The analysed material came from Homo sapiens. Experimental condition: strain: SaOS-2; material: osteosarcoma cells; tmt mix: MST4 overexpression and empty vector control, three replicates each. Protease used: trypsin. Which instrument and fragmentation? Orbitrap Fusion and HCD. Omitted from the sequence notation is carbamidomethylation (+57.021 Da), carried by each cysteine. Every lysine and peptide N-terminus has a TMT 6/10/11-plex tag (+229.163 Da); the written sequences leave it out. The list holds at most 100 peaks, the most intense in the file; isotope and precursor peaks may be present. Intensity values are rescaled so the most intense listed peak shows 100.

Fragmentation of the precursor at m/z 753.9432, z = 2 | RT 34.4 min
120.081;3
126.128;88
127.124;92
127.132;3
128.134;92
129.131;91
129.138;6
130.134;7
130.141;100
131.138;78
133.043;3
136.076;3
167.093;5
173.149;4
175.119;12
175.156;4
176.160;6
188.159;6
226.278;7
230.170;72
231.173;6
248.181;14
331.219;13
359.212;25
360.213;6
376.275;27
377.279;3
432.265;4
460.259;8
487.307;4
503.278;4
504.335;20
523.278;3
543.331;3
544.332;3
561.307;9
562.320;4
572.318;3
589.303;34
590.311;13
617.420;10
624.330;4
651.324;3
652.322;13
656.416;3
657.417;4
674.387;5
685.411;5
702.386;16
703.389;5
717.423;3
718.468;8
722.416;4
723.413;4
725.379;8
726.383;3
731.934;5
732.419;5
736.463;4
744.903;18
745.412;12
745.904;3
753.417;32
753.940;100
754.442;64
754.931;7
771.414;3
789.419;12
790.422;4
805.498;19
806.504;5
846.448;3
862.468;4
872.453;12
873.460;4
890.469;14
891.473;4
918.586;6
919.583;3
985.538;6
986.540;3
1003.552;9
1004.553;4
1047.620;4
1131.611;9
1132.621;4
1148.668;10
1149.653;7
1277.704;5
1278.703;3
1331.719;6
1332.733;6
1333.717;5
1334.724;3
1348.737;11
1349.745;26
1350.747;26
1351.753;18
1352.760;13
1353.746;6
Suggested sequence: ETEISTIQK
Est. probability: 99%
Alternative assignments: none
Calculated mass: 1505.8707 Da; Mass error: +0.8 ppm; Share of listed intensity explained: 76%; Bond coverage: 8 of 8; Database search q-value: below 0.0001; Species: Homo sapiens; Neutral mass: 1505.872 Da; Residues whose order the peaks leave open: none
Assigned peaks: 126.128 = reporter ion | 127.124 = reporter ion | 127.132 = reporter ion | 128.134 = reporter ion | 129.131 = reporter ion | 129.138 = reporter ion | 130.134 = reporter ion | 130.141 = reporter ion | 131.138 = reporter ion | 230.170 = tag ion | 231.173 = tag ion 13C | 331.219 = a1 | 359.212 = b1 | 360.213 = b1 13C | 376.275 = y1 | 377.279 = y1 13C | 432.265 = a2 | 460.259 = b2 | 487.307 = y2-NH3 | 504.335 = y2 | 561.307 = a3 | 589.303 = b3 | 590.311 = b3 13C | 617.420 = y3 | 674.387 = a4 | 702.386 = b4 | 703.389 = b4 13C | 718.468 = y4 | 753.940 = prec++ | 754.442 = prec++ 13C | 771.414 = b5-H2O | 789.419 = b5 | 790.422 = b5 13C | 805.498 = y5 | 806.504 = y5 13C | 862.468 = a6 | 872.453 = b6-H2O | 873.460 = b6-H2O 13C | 890.469 = b6 | 891.473 = b6 13C | 918.586 = y6 | 919.583 = y6 13C | 985.538 = b7-H2O | 986.540 = b7-H2O 13C | 1003.552 = b7 | 1004.553 = b7 13C | 1047.620 = y7 | 1131.611 = b8 | 1132.621 = b8 13C | 1148.668 = y8